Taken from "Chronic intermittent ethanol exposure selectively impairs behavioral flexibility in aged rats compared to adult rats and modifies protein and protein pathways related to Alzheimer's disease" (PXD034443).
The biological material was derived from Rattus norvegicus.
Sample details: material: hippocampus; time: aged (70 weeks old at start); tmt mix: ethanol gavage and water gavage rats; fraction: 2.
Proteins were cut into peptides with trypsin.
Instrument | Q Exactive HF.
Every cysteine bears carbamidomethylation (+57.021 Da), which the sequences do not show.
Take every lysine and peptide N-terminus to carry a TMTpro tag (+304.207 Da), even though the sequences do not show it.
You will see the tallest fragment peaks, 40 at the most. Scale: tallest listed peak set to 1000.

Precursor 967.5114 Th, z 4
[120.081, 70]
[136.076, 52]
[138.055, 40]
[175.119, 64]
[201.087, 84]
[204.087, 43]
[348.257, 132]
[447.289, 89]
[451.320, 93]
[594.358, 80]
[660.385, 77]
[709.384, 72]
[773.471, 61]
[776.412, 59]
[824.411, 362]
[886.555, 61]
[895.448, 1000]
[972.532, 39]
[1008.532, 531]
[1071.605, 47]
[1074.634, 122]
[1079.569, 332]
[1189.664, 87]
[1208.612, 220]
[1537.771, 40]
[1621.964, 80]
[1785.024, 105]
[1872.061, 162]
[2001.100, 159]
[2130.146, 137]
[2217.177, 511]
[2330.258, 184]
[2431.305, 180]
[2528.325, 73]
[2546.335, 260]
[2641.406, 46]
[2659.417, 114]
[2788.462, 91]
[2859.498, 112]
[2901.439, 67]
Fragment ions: y1 +R = 175.119, y5 = 660.385, y6 +I = 773.471, y7 +L = 886.555, y9 +ST = 1074.634, y10 +D = 1189.664, y11 +K = 1621.964, y12 +Y = 1785.024, y13 +S = 1872.061, y14 +E = 2001.100, y15 +E = 2130.146, y16 +S = 2217.177, y17 +L = 2330.258, y18 +T = 2431.305, y19 +D = 2546.335, y20 +L = 2659.417, y21 +E = 2788.462, y22 +A = 2859.498, b2 +AA = 447.289, b3 +F = 594.358, b4 +D = 709.384, b5 +D = 824.411, b6 +A = 895.448, b7 +I = 1008.532, b8 +A = 1079.569, b9 +E = 1208.612, b12 +LDT = 1537.771, y19-H2O = 2528.325, y20-H2O = 2641.406, a1 = 348.257, AE internal = 201.087, F immonium = 120.081, Y immonium = 136.076
Likeliest peptide: AAFDDAIAELDTLSEESYKDSTLIMQLLR [firm, 99%]
PTMs: only the fixed ones | Chemical formula: C158[13C]14H278N36[15N]4O57S | Precursor error: +0.2 ppm | Cleavages seen: 23 of 28 | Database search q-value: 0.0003 | Source protein: 14-3-3 protein epsilon (Ywhae, P62260)